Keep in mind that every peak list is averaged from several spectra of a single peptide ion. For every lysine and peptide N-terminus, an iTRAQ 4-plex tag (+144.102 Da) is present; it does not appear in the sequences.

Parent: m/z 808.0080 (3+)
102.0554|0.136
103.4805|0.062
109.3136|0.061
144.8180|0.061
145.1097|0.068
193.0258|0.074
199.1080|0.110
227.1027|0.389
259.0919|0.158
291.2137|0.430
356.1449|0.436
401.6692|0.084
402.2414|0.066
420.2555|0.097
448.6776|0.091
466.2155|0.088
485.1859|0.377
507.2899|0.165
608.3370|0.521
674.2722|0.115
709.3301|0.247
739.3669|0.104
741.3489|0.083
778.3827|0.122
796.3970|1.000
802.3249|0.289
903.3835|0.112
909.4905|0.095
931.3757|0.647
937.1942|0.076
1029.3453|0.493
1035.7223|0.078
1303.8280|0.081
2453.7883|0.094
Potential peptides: {"ES(+79.97)ESDQEPEEEIGMTSEK": "toss-up, 50%", "ESES(+79.97)DQEPEEEIGMTSEK": "toss-up, 50%"}
Protein match: Ankyrin-2 (Ank2, Q8C8R3) | Location: 1425-1442 | Species: Mus musculus
Peak identities for the leading candidate:
- 102.0554: imm E
- 145.1097: intact tag
- 199.1080: internal EP-CO
- 227.1027: internal EP
- 259.0919: internal EE
- 291.2137: y1
- 356.1449: internal EPE
- 402.2414: y2-H2O
- 420.2555: y2
- 485.1859: internal EPEE
- 507.2899: y3
- 608.3370: y4
- 674.2722: b5-H3PO4
- 739.3669: y5
- 778.3827: y6-H2O
- 796.3970: y6
- 802.3249: parent-NH3^3
- 909.4905: y7
- 931.3757: b7-H3PO4
- 1029.3453: b7

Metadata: The biological source of the sample is Mus musculus. Precursor fragmentation: HCD.